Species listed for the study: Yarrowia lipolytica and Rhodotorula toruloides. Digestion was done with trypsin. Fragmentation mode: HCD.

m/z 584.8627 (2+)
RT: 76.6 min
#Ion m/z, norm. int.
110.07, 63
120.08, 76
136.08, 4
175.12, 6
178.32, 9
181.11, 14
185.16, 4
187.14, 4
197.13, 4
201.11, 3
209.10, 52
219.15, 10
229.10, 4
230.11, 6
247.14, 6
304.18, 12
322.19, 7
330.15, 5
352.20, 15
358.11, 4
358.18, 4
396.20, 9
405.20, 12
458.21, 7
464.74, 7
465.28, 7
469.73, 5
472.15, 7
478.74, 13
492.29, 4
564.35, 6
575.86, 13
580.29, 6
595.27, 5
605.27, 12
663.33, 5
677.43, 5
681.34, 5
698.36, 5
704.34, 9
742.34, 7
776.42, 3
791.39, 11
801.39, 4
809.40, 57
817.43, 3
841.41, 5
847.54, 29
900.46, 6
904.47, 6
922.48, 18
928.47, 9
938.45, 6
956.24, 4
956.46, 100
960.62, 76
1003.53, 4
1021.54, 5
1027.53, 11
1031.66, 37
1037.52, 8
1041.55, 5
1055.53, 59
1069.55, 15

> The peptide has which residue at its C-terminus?
R (arginine).

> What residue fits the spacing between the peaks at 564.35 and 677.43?
Gap: 113.08 | Match: leucine or isoleucine (L/I) | Residue mass: 113.08

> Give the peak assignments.
110.07: H immonium; 136.08: Y immonium; 175.12: y1; 181.11: a2; 209.10: b2; 304.18: b3-H2O; 322.19: b3; 492.29: b5; 564.35: y4; 575.86: parent-H2O++; 677.43: y5; 847.54: y7; 960.62: y8; 1031.66: y9

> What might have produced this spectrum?
1. HALGLLYLIR (almost certain, 99%)

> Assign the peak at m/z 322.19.
It is b3 at m/z 322.19: the first 3 residues (HAL), charge 1+.

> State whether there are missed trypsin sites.
Zero.